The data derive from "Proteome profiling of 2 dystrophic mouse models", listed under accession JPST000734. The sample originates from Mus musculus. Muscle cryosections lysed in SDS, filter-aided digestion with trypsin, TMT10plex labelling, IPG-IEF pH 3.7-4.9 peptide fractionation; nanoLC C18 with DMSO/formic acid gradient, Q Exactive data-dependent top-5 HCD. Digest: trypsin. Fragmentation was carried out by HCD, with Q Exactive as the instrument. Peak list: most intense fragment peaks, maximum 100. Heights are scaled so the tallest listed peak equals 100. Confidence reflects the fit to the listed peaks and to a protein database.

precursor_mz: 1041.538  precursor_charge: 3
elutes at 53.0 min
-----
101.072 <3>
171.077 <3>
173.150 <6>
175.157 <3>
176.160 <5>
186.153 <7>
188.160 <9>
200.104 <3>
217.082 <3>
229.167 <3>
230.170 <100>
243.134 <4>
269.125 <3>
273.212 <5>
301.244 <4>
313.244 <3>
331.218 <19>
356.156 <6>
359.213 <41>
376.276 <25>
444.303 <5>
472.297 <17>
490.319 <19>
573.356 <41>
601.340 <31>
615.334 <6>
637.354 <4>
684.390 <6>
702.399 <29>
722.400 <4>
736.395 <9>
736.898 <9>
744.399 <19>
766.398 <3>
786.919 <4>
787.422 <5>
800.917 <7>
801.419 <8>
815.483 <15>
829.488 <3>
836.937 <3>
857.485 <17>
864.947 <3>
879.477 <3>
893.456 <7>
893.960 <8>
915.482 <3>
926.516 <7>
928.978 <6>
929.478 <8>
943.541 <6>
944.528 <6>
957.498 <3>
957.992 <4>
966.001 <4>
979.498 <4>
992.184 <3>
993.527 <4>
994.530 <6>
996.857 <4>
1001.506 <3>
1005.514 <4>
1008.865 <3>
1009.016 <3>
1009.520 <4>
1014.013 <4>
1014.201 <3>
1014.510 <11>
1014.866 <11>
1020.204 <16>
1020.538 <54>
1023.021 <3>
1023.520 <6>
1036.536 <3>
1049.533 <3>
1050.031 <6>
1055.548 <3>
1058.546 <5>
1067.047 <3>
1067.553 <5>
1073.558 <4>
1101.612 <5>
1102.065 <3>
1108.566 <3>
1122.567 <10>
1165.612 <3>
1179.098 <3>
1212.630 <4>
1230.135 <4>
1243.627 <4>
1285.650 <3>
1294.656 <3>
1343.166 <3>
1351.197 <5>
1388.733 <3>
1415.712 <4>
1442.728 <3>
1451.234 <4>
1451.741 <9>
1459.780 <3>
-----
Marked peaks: Imm-Q 101.07; internal-AQ 200.10; internal-SE 217.08; intact tag 230.17; internal-LE 243.13; a(1) 331.22; b(1) 359.21; y(1) 376.28; a(2) 444.30; b(2) 472.30; y(2) 490.32; y(3)-CH4SO 573.36; b(3) 601.34; b(8) 2+ 615.33; y(3) 637.35; y(4)-CH4SO 702.40; b(10) 2+ 736.40; b(10) 2+ isotope 736.90; b(4) 744.40; y(4) 766.40; b(11) 2+ 800.92; b(11) 2+ isotope 801.42; y(5)-CH4SO 815.48; a(5) 829.49; b(5) 857.49; b(13) 2+ 864.95; y(5) 879.48; b(14) 2+ 893.46; b(14) 2+ isotope 893.96; b(15) 2+ 928.98; b(15) 2+ isotope 929.48; y(6)-CH4SO 943.54; b(16) 2+ 979.50; b(17)-H2O 2+ 1014.01; b(17)-NH3 2+ 1014.51; prec-CH4SO 3+ 1020.20; prec-CH4SO 3+ isotope 1020.54; b(17) 2+ 1023.02; b(17) 2+ isotope 1023.52; b(18)-H2O 2+ 1049.53; b(18)-NH3 2+ 1050.03; b(7)-H2O 1055.55; b(18) 2+ 1058.55; b(7) 1073.56; y(8)-CH4SO 1101.61; b(19) 2+ 1122.57; y(8) 1165.61; b(20) 2+ 1179.10; b(8)-NH3 1212.63; b(21) 2+ 1243.63; y(12) 1451.74
Likeliest peptide: (tmt)-ELEE(me)ISERLEEAGGATSAQIEM(ox)NK(tmt)
Confidence: highly likely
Elemental formula: C125[13C]8H222N32[15N]2O49S
Calculated monoisotopic mass: 3121.5855 Da
Matched intensity: 76%
Bonds covered: 21 of 23